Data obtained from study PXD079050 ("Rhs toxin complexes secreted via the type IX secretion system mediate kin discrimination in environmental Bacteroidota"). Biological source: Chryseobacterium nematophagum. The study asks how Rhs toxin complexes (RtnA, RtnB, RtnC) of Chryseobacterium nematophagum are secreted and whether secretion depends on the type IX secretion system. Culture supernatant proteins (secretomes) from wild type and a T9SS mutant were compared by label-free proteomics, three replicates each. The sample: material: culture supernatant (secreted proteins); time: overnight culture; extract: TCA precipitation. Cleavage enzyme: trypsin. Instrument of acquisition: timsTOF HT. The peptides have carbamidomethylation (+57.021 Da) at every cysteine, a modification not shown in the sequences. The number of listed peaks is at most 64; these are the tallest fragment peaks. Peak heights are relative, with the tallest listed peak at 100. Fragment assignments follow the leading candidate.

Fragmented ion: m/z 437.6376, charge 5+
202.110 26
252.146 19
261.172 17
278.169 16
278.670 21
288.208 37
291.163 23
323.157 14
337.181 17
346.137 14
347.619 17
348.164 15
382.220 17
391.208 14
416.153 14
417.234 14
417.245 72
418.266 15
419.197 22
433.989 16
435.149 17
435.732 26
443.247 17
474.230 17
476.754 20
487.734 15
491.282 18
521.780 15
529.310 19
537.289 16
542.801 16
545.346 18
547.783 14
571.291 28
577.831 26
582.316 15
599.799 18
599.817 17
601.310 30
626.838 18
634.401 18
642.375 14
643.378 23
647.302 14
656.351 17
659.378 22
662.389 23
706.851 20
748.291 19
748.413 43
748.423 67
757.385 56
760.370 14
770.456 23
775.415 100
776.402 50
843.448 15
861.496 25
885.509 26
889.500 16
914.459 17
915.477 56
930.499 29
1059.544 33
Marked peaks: 288.208 y2 +LR | 417.245 y3 +E | 545.346 y4 +K | 659.378 y5 +N | 930.499 y8 +GVD | 1059.544 y9 +E | 776.402 b6 | 889.500 b7 +I | 656.351 b11++ | 757.385 y6-NH3 | 571.291 y10-NH3++ | 748.413 a6 | 861.496 a7
Proposed peptide: IDFRPFIHVEGVDNKELR, probability 99%
Elemental formula: C99H154N28O28; Calculated mass: 2183.1487 Da; Error: +1.3 ppm; Explained intensity: 29%; Bonds covered: 9 of 17; Observed mass: 2183.152 Da; Order not fixed by the main ion series: I1-F6, H8-V9, V12-D13, L17-R18